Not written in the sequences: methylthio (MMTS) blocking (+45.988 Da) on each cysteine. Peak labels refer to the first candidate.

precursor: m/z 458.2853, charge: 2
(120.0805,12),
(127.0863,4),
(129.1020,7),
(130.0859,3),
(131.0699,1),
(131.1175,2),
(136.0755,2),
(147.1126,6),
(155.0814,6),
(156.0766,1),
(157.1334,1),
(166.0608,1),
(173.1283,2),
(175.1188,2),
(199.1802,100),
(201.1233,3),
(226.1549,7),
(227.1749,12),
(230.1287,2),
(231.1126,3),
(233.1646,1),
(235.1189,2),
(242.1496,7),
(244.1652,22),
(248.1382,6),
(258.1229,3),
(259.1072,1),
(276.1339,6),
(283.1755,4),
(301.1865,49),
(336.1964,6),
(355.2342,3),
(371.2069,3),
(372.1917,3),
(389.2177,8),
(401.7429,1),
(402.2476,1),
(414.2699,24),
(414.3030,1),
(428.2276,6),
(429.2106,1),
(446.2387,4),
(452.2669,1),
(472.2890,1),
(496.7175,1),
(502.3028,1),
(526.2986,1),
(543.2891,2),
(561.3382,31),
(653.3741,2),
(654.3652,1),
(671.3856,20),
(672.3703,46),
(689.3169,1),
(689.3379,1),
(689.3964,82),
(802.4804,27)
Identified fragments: 147.1126 = y1 +K; 244.1652 = y2 +P; 301.1865 = y3 +G; 414.2699 = y4 +L; 561.3382 = y5 +F; 689.3964 = y6 +Q; 802.4804 = y7 +I; 401.7429 = y7++; 227.1749 = b2 +LI; 355.2342 = b3 +Q; 502.3028 = b4 +F; 129.1020 = y1-H2O; 130.0859 = y1-NH3; 226.1549 = y2-H2O; 283.1755 = y3-H2O; 672.3703 = y6-NH3; 199.1802 = a2; 127.0863 = internal GP-CO; 155.0814 = internal GP; 242.1496 = internal IQ; 248.1382 = internal QF-CO; 276.1339 = internal QF; 389.2177 = internal IQF; 446.2387 = internal QFLG; 120.0805 = F immonium
Potential peptides:
1) LIQFLGPK, 99%
Modified residues: none
Formula: C45H74N10O10
Monoisotopic mass: 914.5589 Da
Mass error: -3.2 ppm
Bond coverage: 7 of 7
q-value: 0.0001
Stretches of unproven order: none

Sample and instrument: The sample material stems from Marchantia polymorpha. Peptides were generated by digestion with trypsin. Instrument used: Orbitrap Exploris 480. Fragmentation used: HCD.